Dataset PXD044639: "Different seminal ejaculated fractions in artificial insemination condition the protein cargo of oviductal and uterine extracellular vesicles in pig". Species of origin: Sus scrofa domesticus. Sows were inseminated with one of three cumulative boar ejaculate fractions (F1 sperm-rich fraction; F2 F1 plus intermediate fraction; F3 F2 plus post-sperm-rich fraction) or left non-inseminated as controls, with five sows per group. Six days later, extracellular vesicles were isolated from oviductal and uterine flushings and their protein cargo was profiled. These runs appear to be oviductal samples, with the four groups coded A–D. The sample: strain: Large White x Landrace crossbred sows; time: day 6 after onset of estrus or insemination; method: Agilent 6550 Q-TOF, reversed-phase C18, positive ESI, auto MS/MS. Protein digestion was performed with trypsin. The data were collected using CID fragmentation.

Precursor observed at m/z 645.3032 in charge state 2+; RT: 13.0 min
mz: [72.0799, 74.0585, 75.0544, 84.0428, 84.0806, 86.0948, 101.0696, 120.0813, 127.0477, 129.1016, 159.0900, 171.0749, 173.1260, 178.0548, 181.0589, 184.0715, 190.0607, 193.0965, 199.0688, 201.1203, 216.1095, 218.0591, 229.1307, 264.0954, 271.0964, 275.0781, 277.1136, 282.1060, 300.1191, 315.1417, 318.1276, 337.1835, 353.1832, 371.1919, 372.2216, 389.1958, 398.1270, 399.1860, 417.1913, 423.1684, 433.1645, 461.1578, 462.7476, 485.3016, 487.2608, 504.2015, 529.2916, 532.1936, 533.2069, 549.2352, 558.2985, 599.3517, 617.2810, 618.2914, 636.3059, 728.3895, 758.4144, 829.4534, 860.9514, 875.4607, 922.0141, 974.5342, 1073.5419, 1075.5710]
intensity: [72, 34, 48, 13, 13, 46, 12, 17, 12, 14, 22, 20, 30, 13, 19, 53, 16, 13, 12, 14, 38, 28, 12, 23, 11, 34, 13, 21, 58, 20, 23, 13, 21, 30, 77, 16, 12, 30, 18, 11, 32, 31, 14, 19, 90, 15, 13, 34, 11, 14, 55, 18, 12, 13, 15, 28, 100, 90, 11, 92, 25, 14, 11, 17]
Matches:
  GC(+57.02)GWAISAPGSAR, 0.99
Mods: carbamidomethylation on C2
Formula: C54H84N18O17S
Calculated monoisotopic mass: 1288.5983 Da
Precursor mass error: -5.0 ppm
Precursor neutral mass: 1288.592 Da
Peptide ends: one end was not made by the enzyme
Annotated peaks: immonium L/I 86.0948; immonium W 159.0900; a2 190.0607; b2 218.0591; y2-NH3 229.1307; b3 275.0781; int GWA 315.1417; y8-NH3^2 371.1919; a4 433.1645; b4 461.1578; y5 487.2608; a5 504.2015; b5 532.1936; y6 558.2985; prec-H2O^2 636.3059; y8 758.4144; y9 829.4534